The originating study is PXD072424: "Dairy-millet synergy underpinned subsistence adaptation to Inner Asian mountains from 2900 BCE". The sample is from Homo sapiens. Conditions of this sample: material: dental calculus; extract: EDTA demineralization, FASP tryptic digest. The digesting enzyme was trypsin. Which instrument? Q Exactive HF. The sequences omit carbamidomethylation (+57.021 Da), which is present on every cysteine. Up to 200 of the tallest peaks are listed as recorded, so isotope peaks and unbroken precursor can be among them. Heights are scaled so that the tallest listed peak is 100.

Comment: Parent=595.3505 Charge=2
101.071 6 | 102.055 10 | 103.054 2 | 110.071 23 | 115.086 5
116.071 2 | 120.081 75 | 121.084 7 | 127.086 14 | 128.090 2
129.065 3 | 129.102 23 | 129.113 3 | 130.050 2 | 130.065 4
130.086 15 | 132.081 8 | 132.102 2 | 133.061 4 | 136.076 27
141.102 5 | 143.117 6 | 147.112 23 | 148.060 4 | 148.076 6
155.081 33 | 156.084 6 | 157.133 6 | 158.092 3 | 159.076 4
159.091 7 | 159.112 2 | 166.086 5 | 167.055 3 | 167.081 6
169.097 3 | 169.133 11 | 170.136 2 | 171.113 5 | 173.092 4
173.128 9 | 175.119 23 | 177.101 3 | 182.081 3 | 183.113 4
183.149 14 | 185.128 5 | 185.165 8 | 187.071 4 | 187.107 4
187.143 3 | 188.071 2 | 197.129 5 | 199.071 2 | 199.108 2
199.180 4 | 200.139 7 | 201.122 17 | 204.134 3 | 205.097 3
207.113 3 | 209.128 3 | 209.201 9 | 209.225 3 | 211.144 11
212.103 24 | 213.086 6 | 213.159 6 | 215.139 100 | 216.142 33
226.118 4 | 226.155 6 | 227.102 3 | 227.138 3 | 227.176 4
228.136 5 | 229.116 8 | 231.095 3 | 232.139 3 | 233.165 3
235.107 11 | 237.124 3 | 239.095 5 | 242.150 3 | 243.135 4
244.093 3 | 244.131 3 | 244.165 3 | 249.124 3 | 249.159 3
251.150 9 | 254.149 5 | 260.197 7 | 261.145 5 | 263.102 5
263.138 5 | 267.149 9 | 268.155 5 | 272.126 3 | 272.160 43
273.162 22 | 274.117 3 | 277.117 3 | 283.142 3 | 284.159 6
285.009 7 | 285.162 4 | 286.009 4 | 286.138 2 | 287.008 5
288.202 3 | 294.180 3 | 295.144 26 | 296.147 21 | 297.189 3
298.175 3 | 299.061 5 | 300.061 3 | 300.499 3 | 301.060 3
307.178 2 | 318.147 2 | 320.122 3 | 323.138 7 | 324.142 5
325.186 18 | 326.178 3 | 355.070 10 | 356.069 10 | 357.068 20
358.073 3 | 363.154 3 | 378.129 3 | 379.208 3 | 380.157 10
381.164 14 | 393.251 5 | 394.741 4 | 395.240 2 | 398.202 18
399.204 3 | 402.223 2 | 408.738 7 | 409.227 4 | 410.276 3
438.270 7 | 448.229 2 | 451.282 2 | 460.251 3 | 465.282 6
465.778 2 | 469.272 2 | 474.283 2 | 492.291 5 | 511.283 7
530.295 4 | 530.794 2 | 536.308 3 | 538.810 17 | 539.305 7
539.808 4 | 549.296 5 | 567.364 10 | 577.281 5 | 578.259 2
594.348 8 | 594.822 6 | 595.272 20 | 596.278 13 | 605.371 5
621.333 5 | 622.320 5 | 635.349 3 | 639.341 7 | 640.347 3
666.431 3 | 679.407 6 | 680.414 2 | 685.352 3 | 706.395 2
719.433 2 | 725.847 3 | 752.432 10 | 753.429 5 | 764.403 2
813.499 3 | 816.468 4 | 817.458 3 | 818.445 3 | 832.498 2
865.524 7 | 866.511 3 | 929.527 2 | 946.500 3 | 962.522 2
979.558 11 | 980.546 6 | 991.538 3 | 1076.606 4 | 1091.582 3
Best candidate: LPNLLQLHLE (prob. 0.99)
Modified residues: none | Calculated monoisotopic mass: 1188.6867 Da | Share of listed intensity explained: 16% | Protein's organism: Homo sapiens | Neutral mass: 1188.686 Da
Fragment ions:
148.060,y1+
261.145,y2+
398.202,y3+
511.283,y4+
639.341,y5+
752.432,y6+
865.524,y7+
979.558,y8+
1076.606,y9+
538.810,y9++
211.144,b2+
325.186,b3+
438.270,b4+
679.407,b6+
465.282,b8++
130.050,y1-H2O+
243.135,y2-H2O+
621.333,y5-H2O+
622.320,y5-NH3+
962.522,y8-NH3+
530.295,y9-NH3++
307.178,b3-H2O+
183.149,a2+
297.189,a3+
410.276,a4+
101.071,imm(Q)
102.055,imm(E)
110.071,imm(H)
399.204,y3+ isotope
530.794,y9-NH3++ isotope
640.347,y5+ isotope
680.414,b6+ isotope
753.429,y6+ isotope